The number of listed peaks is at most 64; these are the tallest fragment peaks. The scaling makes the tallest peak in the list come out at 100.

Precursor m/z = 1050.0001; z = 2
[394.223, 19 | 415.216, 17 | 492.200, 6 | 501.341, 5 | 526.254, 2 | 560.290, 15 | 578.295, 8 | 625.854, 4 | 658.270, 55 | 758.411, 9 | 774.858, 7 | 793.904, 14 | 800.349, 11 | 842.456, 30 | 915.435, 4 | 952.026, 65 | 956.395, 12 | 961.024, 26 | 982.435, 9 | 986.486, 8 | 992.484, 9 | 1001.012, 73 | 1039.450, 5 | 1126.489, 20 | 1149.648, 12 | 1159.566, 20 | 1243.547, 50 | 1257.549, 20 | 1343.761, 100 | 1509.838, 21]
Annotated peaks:
394.22	b4-H3PO4
492.20	b4
501.34	y5
526.25	int PEDIA
658.27	b6-H3PO4
842.46	y8
1001.01	precursor-H3PO4²⁺
1149.65	y11
1159.57	b11-H3PO4
1257.55	b11
1343.76	y13
1509.84	y15-H3PO4
Top hit: GPRT[+79.9663]PS[+79.9663]PPPPIPEDIALGK, 0.90
Molecular formula: C88H145N23O32P2; Monoisotopic mass: 2097.9901 Da; Mass error: -2.1 ppm; Share of listed intensity explained: 55%; Bond coverage: 5 of 18; Taxon: Homo sapiens

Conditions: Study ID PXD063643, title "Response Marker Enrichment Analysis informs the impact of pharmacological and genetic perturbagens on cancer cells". The sample is from Homo sapiens. The sample: strain: P31/FUJ; material: acute myeloid leukaemia cell line cells; health: acute myeloid leukaemia; extract: phosphopeptide enrichment (TiO2). The peptides come from proteins digested with trypsin. Which instrument? Q Exactive.